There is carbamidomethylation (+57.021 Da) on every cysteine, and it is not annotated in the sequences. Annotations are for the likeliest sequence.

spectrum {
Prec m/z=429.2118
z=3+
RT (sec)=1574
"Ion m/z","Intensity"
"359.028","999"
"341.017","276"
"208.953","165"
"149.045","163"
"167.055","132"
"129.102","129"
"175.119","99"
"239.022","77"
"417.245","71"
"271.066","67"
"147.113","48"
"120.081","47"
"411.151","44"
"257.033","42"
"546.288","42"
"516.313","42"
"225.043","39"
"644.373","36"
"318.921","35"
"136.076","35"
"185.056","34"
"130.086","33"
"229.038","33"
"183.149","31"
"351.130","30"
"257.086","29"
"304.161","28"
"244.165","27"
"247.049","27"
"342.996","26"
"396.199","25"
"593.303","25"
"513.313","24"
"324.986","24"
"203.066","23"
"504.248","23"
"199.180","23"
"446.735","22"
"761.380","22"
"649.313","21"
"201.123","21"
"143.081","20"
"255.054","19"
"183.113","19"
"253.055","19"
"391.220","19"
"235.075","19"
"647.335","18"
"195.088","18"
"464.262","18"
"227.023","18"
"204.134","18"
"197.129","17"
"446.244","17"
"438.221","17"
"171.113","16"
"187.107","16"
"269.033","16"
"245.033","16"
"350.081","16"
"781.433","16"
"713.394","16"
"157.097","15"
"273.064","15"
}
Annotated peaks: [(147.113, "y1 +K"), (204.134, "y2 +G"), (546.288, "y6"), (195.088, "b2 +GH"), (464.262, "b5 +GVL"), (593.303, "b6 +E"), (129.102, "y1-H2O"), (130.086, "y1-NH3"), (187.107, "y2-NH3")]
Putative IDs:
* GHGVLEM(ox)PSGTGK (90%)
PTMs: oxidation on M7
Formula: C53H88N16O19S
Explained intensity: 10%
From protein: General transcription and DNA repair factor IIH helicase subunit XPD (ERCC2, P18074)
Residues: 36-48
Taxon: Homo sapiens
Order not shown by the fragments: G1-H2, G3-L5, P8-T11

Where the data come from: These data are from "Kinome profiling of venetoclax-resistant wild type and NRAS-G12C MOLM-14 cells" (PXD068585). The sample material stems from Homo sapiens. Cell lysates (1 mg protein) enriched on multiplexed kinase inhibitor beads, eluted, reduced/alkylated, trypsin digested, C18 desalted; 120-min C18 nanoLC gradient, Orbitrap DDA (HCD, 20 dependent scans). Sample details: strain: MOLM-14; material: cells; genotype: NRAS G12C; extract: multiplexed kinase inhibitor bead enrichment. The proteins had been digested by trypsin. Mass spectrometer Q Exactive HF, fragmentation HCD.